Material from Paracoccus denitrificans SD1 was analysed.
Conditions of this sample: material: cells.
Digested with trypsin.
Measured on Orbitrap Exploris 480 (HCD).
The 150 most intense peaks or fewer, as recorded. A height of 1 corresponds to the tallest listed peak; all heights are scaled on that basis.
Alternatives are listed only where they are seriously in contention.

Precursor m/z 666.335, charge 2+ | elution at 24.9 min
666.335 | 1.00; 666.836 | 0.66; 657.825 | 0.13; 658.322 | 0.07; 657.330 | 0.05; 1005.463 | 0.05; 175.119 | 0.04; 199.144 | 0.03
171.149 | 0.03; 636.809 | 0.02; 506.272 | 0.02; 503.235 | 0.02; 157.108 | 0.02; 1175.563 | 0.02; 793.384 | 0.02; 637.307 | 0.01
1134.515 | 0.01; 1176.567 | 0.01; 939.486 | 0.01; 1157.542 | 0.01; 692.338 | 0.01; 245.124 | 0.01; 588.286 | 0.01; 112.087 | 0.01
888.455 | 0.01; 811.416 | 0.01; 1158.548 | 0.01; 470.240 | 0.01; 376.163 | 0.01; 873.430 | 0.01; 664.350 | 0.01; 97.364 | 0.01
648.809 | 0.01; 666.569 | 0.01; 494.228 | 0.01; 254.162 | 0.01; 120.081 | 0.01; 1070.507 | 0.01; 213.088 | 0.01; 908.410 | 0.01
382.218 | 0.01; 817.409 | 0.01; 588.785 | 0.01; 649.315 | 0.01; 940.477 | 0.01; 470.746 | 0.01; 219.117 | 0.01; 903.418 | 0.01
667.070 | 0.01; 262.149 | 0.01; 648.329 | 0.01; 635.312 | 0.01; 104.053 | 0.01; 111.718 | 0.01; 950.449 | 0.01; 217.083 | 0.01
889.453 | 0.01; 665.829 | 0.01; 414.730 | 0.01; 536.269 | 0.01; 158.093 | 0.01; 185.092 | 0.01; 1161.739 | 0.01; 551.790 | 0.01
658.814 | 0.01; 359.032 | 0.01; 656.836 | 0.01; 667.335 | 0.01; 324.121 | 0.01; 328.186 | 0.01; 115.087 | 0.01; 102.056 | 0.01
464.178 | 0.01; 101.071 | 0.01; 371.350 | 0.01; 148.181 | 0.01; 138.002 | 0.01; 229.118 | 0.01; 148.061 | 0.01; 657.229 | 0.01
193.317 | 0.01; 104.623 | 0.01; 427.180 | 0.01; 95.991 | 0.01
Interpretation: RPQGPQFQMSR
P(correct): 0.99
Mods: none
Theoretical neutral mass: 1330.6564 Da
Matched intensity: 87%
Bond coverage: 8 of 10
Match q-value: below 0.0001
Species: Paracoccus denitrificans
Measured neutral mass: 1330.655 Da
Order not fixed by the main ion series: G4-Q6
Peak assignments: precursor^2+ = 666.34; precursor^2+ isotope = 666.84; precursor-NH3^2+ = 657.83; precursor-NH3^2+ isotope = 658.32; precursor-H2O^2+ = 657.33; y1 = 175.12; y4-H2O = 503.24; y1-H2O = 157.11; y10 = 1175.56; y10 isotope = 1176.57; b8 = 939.49; b10 = 1157.54; y2-NH3 = 245.12; y10^2+ = 588.29; imm. R-NH3 = 112.09; b7 = 811.42; b10 isotope = 1158.55; b8^2+ = 470.24; y3-NH3 = 376.16; b6 = 664.35; b2 = 254.16; imm. F = 120.08; b9 = 1070.51; b3 = 382.22; y10^2+ isotope = 588.79; b8^2+ isotope = 470.75; y2 = 262.15; imm. M = 104.05; y8 = 950.45; y1-NH3 = 158.09; precursor^2+ 2nd isotope = 667.34; imm. Q = 101.07